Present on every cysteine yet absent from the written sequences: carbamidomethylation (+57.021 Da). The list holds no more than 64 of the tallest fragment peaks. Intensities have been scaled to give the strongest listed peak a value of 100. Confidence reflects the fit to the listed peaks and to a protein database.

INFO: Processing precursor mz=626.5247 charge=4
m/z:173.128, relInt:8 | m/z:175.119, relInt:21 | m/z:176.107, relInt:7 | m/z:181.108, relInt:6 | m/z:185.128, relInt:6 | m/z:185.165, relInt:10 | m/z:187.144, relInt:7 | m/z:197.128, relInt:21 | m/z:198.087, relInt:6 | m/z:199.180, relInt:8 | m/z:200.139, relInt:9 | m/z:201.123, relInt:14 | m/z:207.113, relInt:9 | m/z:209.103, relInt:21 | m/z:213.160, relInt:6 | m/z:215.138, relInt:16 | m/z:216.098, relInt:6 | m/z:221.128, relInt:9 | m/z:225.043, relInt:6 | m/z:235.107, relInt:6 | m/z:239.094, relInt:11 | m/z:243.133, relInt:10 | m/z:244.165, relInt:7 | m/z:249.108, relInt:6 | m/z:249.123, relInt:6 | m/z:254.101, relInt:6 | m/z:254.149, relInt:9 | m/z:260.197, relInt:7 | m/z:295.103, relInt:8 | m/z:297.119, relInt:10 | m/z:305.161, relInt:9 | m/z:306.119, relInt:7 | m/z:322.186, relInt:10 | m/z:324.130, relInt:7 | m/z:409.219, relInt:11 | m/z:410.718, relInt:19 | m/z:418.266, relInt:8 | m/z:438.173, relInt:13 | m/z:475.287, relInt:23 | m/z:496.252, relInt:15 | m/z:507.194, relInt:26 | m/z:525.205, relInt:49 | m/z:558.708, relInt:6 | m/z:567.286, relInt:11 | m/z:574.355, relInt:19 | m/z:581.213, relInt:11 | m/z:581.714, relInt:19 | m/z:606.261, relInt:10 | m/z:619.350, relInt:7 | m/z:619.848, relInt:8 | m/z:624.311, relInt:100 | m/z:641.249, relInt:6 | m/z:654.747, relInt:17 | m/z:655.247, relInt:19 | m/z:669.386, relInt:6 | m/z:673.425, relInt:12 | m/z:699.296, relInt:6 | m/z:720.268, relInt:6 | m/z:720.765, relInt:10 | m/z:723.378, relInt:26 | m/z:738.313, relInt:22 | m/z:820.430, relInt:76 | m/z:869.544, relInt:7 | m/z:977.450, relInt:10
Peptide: HADNSVNIQEFMIMPVGASSFR + an iron(III) ion in place of three protons (+52.911 Da) (site open), fairly high
Source protein: Enolase (eno, A3DBQ5)
Position in protein: 158-179
Precursor neutral mass: 2502.070 Da
Fragment annotation: y1+ 175.119, a2+ 181.108, internal PV 197.128, internal GAS-H2O 198.087, internal SF-CO 207.113, b2+ 209.103, internal GAS 216.098, internal SF 235.107, b5-H2O++ 254.101, internal PVG 254.149, y2-NH3+ 305.161, b3-H2O+ 306.119, y2+ 322.186, b3+ 324.130, y3+ 409.219, y8++ 410.718, b4+ 438.173, y4+ 496.252, b5-H2O+ 507.194, b5+ 525.205, y5+ 567.286, b10++ 581.213, b6-H2O+ 606.261, y6+ 624.311, b11++ 654.747, b11++ M+1 655.247, b12++ 720.268, b12++ M+1 720.765, y7+ 723.378, b7+ 738.313, y8+ 820.430

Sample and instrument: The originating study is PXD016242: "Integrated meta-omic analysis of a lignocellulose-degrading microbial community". The digest was prepared with trypsin. Tandem mass spectra were obtained on Q Exactive by means of HCD fragmentation.